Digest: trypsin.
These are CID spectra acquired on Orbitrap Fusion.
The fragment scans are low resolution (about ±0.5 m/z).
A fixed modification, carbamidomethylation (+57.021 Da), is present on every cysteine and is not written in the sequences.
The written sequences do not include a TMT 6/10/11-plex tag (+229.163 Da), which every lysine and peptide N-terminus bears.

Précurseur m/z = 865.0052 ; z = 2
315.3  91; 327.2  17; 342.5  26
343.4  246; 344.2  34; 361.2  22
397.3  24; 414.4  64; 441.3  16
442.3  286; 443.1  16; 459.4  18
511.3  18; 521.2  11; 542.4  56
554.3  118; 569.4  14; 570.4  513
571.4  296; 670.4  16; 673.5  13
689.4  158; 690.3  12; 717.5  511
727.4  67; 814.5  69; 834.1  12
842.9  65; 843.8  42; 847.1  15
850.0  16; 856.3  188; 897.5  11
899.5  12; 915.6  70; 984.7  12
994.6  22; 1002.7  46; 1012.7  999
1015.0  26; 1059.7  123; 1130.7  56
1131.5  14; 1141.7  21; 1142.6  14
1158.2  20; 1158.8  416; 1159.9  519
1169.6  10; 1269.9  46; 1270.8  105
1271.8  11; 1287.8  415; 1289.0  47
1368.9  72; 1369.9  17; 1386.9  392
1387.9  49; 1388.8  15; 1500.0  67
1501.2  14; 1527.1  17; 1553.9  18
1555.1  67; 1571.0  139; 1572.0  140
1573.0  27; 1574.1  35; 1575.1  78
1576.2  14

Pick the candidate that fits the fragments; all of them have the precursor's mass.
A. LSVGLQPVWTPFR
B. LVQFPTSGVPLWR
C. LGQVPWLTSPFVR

Candidate B: LVQFPTSGVPLWR.

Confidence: 0.99
Marked peaks:
- a1, 315.3
- b1, 343.4
- y2, 361.2
- a2, 414.4
- b2, 442.3
- a3, 542.4
- y4-NH3, 554.3
- b3, 570.4
- a4, 689.4
- b4, 717.5
- y6, 727.4
- precursor-H2O²⁺, 856.3
- y9-H2O, 994.6
- b7, 1002.7
- y9, 1012.7
- b8, 1059.7
- a9, 1130.7
- b9, 1158.8
- y10, 1159.9
- y11-H2O, 1269.9
- y11-NH3, 1270.8
- y11-NH3 M+1, 1271.8
- y11, 1287.8
- y11 M+1, 1289.0
- y12, 1386.9
- y12 M+1, 1387.9
- b12, 1555.1